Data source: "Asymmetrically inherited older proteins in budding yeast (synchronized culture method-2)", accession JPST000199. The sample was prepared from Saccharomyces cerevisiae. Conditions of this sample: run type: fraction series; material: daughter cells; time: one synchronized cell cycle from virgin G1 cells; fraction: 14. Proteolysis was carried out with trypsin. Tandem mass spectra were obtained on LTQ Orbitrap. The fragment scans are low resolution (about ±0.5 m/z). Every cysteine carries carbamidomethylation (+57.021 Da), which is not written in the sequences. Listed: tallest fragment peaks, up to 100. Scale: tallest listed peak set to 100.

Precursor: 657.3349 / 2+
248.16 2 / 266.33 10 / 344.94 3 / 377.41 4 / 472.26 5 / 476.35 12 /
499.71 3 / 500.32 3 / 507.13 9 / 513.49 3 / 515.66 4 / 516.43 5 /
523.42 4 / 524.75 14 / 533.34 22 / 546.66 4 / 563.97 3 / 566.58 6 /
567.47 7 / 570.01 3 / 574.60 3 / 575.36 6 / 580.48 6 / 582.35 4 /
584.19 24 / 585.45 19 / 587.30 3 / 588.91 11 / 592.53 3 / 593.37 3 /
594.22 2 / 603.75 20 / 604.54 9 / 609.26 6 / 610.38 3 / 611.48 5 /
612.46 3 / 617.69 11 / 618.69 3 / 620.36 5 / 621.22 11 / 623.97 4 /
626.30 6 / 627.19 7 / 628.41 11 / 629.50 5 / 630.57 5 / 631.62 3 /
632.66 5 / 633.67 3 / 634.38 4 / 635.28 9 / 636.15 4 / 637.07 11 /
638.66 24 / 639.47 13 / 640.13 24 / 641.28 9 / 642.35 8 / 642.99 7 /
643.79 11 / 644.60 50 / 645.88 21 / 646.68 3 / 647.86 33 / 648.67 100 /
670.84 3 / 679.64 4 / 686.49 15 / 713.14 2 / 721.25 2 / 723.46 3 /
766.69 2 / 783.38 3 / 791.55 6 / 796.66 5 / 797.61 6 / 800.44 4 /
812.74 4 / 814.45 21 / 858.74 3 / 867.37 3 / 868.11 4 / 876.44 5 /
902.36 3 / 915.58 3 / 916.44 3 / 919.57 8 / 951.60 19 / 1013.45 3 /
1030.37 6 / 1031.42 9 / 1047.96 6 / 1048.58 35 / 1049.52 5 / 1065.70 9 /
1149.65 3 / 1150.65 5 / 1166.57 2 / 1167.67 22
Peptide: FTNHQYQELK(+6.02) (very strong)
Molecular formula: C53[13C]6H86N16O18 | Explained intensity: 36% | Backbone bonds with an ion: 8 of 9 | Source protein: DNA polymerase epsilon catalytic subunit A (POL2, P21951) | Residues: 918-927 | Taxon: Saccharomyces cerevisiae | Neutral mass: 1312.655 Da | Order taken from the database: L9-K10
Labelled peaks:
precursor-H2O++: 648.67
b8: 1048.58
y9++: 584.19
y8++: 533.34
y6: 814.45
y7: 951.60
y5: 686.49
y7++: 476.35
b5: 628.41
y2: 266.33
b8-NH3: 1031.42
y8: 1065.70
b7: 919.57
b6: 791.55
b5 13C: 629.50
b8 13C: 1049.52
a4: 472.26
y4: 523.42
y3-H2O: 377.41
y9-NH3: 1149.65
b4: 500.32